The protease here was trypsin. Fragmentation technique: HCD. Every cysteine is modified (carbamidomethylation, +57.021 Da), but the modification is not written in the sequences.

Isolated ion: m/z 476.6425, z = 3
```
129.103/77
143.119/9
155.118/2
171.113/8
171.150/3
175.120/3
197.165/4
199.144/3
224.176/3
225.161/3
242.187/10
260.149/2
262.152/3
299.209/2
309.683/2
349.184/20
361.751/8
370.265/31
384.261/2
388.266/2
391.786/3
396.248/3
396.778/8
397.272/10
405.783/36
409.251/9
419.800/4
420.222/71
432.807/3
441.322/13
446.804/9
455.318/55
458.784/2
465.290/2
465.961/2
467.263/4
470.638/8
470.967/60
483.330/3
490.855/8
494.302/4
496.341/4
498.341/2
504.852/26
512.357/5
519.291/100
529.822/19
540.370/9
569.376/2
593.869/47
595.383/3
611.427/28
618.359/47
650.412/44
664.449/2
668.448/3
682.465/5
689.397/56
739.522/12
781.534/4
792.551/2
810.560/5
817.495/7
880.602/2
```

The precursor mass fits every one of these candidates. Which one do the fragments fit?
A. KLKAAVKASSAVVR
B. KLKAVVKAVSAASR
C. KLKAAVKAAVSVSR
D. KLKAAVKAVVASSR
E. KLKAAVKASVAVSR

KLKAAVKAVVASSR, choice D. Matches (b and y ions) = 19 for A, 9 for B, 20 for C, 27 for D and 20 for E.

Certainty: 99%
Fragment assignments:
m/z 175.120: y1
m/z 262.152: y2
m/z 349.184: y3
m/z 420.222: y4
m/z 519.291: y5
m/z 260.149: y5^2
m/z 618.359: y6
m/z 309.683: y6^2
m/z 689.397: y7
m/z 817.495: y8
m/z 409.251: y8^2
m/z 458.784: y9^2
m/z 494.302: y10^2
m/z 529.822: y11^2
m/z 593.869: y12^2
m/z 396.248: y12^3
m/z 650.412: y13^2
m/z 242.187: b2
m/z 441.322: b4
m/z 512.357: b5
m/z 611.427: b6
m/z 739.522: b7
m/z 370.265: b7^2
m/z 810.560: b8
m/z 405.783: b8^2
m/z 455.318: b9^2
m/z 504.852: b10^2
m/z 540.370: b11^2
m/z 224.176: b2-18
m/z 225.161: b2-17
m/z 361.751: b7-17^2
m/z 792.551: b8-18
m/z 396.778: b8-18^2
m/z 397.272: b8-17^2
m/z 446.804: b9-17^2
m/z 496.341: b10-17^2
m/z 470.638: prec-18^3
m/z 470.967: prec-17^3
m/z 143.119: int AV-28
m/z 171.113: int AV
m/z 171.150: int VV-28
m/z 199.144: int VV
m/z 299.209: int AVK
m/z 384.261: int LKAA